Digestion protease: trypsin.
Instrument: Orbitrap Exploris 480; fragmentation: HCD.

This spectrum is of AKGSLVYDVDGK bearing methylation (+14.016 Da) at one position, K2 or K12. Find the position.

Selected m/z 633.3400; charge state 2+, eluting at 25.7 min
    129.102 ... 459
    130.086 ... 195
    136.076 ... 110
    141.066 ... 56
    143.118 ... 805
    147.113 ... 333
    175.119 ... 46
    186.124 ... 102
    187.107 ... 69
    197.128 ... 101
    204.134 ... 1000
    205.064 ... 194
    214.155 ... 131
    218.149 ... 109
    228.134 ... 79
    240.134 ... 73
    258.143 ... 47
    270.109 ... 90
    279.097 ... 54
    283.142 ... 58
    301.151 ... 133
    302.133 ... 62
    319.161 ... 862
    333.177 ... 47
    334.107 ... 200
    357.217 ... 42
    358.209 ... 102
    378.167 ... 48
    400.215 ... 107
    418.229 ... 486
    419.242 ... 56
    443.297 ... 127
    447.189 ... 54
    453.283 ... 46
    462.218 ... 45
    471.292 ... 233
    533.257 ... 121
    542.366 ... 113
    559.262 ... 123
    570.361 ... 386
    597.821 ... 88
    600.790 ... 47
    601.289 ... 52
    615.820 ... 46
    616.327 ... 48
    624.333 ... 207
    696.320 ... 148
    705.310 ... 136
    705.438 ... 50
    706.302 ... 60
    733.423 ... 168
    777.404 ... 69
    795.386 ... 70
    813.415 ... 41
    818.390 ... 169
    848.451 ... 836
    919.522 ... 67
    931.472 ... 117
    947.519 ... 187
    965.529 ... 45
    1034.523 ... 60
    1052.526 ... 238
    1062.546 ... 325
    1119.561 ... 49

The modification is assigned to K2: AK[Methyl]GSLVYDVDGK. Placement on K2 fits y2 at 204.134, y3 at 319.161 and b8 at 848.451; placement on K12 does not.

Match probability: 0.90
Peak identities:
mz,ion
129.10,y1-H2O
130.09,y1-NH3
136.08,imm. Y
147.11,y1
186.12,y2-H2O
187.11,y2-NH3
197.13,b2-NH3
204.13,y2
214.16,b2
240.13,int. GSL-H2O
258.14,int. GSL
279.10,int. YD
301.15,y3-H2O
302.13,y3-NH3
319.16,y3
358.21,b4
378.17,int. VYD
400.22,y4-H2O
418.23,y4
443.30,a5
453.28,b5-H2O
471.29,b5
533.26,y5
542.37,a6
570.36,b6
597.82,y11²⁺
624.33,p-H2O²⁺
696.32,y6
733.42,b7
795.39,y7
848.45,b8
919.52,a9
947.52,b9
1034.52,y10-H2O
1052.53,y10
1062.55,b10
1119.56,b11